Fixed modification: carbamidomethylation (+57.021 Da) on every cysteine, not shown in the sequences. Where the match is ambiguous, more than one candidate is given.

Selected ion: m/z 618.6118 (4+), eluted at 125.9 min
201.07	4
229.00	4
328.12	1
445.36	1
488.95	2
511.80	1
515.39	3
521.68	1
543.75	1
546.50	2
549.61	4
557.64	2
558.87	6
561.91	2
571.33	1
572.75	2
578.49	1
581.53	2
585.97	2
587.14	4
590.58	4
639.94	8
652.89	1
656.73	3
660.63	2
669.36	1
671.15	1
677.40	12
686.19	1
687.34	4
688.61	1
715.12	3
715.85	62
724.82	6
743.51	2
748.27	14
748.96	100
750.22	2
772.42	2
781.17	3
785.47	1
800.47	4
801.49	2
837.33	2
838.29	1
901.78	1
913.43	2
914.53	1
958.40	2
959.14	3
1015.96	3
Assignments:
m/z 515.39: y5
m/z 677.40: y19^3
m/z 715.85: y20^3
m/z 229.00: b2
m/z 201.07: a2
Peptide call: DLVDLLSLYKAVDKIGVNRVGIA
Reliability: 99%
Modifications: none
Cleavages seen: 4 of 22
From protein: Homocitrate synthase, mitochondrial (lys4, Q9Y823)
Measured neutral mass: 2470.418 Da

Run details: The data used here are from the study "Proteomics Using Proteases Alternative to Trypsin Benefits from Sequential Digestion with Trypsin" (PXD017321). In terms of species, the sample is from Schizosaccharomyces pombe OY26. Conditions of this sample: strain: oy26; material: whole cell lysate; extract: in-gel digest with AspN. Cleaved with Asp-N. Measured on LTQ Orbitrap Elite (CID). Fragment masses are of low resolution, good to about 0.5 m/z.